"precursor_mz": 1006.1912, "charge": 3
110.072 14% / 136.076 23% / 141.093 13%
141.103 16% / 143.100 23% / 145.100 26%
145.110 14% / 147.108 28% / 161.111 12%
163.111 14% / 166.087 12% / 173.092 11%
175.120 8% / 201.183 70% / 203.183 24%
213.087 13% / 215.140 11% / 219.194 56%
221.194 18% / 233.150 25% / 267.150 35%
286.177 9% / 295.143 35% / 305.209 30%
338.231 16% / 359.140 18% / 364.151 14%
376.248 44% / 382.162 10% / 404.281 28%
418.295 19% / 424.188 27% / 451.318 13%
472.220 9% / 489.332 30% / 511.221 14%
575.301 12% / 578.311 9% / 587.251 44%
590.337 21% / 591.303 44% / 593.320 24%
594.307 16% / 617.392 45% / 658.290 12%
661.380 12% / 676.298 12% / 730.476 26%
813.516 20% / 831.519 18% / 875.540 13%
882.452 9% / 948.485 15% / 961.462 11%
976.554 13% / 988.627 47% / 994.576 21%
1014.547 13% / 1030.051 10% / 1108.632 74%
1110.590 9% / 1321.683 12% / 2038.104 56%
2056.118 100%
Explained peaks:
ion	m/z
y2+ +TL	233.15
y9+	961.46
b1+ +[iTRAQ8plex]-A	376.25
b2+ +I	489.33
b3+ +Q	617.39
b4+ +L	730.48
b5+ +T	831.52
b6+ +Y	994.58
b7+ +N	1108.63
b13+	2056.12
b18++	1321.68
y2-H2O+	215.14
y3-H2O+	286.18
b5-H2O+	813.52
b13-H2O+	2038.10
internal PNM[Oxidation]	359.14
internal PNM[Oxidation]I	472.22
internal PNM[Oxidation]ID	587.25
internal PNM[Oxidation]IDA	658.29
Imm-Y	136.08
Top candidate: [iTRAQ8plex]-AIQLTYNPDESSK[iTRAQ8plex]PNM[Oxidation]IDAATL 75% or [iTRAQ8plex]-AIQLTYNPDESSK[iTRAQ8plex]P[Oxidation]NMIDAATL 15%
From protein: Fibrinogen gamma chain (FGG, P02679)
Position in protein: 89-110
Taxon: Homo sapiens

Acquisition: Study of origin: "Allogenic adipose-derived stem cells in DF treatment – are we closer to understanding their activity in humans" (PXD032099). The sample under study is from Homo sapiens. Conditions of this sample: material: wound scraping; clinical group: neuropathic diabetic foot ulcer. The enzyme used for digestion was trypsin. Acquisition was done on Q Exactive. Peaks come from MaxQuant's processed lists, in which most multiply charged fragments are given as 1+.